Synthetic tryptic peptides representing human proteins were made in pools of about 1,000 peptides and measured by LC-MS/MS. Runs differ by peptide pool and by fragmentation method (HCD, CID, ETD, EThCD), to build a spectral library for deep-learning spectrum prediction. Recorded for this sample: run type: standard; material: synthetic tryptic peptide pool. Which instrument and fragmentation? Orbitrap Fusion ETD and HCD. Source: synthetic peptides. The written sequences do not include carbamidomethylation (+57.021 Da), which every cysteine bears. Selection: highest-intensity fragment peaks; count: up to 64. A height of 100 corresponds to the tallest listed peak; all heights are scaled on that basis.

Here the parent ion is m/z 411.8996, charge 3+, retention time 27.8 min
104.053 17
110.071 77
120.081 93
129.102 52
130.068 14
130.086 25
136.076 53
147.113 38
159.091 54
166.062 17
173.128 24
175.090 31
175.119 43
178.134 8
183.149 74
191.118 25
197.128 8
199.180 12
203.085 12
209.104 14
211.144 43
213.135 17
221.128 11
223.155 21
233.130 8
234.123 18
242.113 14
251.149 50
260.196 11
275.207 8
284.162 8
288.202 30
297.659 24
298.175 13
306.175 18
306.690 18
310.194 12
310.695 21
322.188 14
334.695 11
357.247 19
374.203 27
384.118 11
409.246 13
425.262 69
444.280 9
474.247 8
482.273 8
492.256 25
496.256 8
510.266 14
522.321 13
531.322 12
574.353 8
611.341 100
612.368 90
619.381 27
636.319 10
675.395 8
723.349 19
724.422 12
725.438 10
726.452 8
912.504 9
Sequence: LHASTIWHLR (confidence 99%)
Chemical formula: C57H88N18O13 | Theoretical neutral mass: 1232.6778 Da | Bonds covered: 8 of 9 | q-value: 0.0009 | Residues whose order the peaks leave open: S4-T5
Fragment assignments:
611.341 → y4
110.071 → H immonium
425.262 → y3
159.091 → W immonium
251.149 → b2
175.119 → y1
288.202 → y2
374.203 → y9³⁺
297.659 → y4-NH3²⁺
223.155 → a2
306.175 → y4²⁺
213.135 → y3²⁺
510.266 → b5
322.188 → b3
724.422 → y5
725.438 → y5 isotope
912.504 → y7
726.452 → y5 2nd isotope
482.273 → a5